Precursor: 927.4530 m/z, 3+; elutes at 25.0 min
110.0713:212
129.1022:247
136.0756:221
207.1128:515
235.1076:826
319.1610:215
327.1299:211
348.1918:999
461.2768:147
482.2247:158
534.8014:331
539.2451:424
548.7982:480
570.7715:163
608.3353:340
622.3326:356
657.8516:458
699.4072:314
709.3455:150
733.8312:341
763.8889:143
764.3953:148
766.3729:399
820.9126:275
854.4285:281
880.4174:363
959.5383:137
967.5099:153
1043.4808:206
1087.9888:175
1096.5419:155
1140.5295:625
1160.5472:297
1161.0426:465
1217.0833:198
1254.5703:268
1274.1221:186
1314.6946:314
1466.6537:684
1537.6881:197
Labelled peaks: [(319.1610, "y3 +GDK"), (482.2247, "y4 +Y"), (539.2451, "y5 +G"), (709.3455, "y7 +GI"), (766.3729, "y8 +G"), (880.4174, "y9 +N"), (1043.4808, "y10 +Y"), (1140.5295, "y11 +P"), (570.7715, "y11++"), (1254.5703, "y12 +N"), (1466.6537, "y14 +PD"), (733.8312, "y14++"), (1537.6881, "y15 +A"), (1160.5472, "y21++"), (1217.0833, "y22++ +I"), (235.1076, "b2 +AY"), (348.1918, "b3 +L"), (461.2768, "b4 +I"), (959.5383, "b8"), (548.7982, "b9++ +H"), (622.3326, "b10++ +F"), (1314.6946, "b11 +A"), (657.8516, "b11++"), (763.8889, "b13++ +PD"), (820.9126, "b14++ +N"), (129.1022, "y1-H2O"), (1087.9888, "y20-NH3++"), (207.1128, "a2"), (327.1299, "PDN internal"), (110.0713, "H immonium"), (136.0756, "Y immonium"), (764.3953, "b13++ 13C"), (1161.0426, "y21++ 13C")]
Peptide call: AYLIKQQNHFAPDNPYNGGIGYGDK
Match confidence: 0.99
Modifications: none | Molecular formula: C126H182N34O38 | Monoisotopic mass: 2779.3354 Da | Error: +0.6 ppm | Intensity explained: 86% | Bond coverage: 16 of 24 | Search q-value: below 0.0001 | Neutral mass: 2779.337 Da

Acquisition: The sample comes from Akkermansia muciniphila ATCC BAA-835. Sample details: strain: MucT (ATCC BAA-835); material: cells; medium: basal medium; treatment: vehicle control; time: 12 h. Digestion protease: trypsin. Mass spectrometer Orbitrap Exploris 480, fragmentation HCD.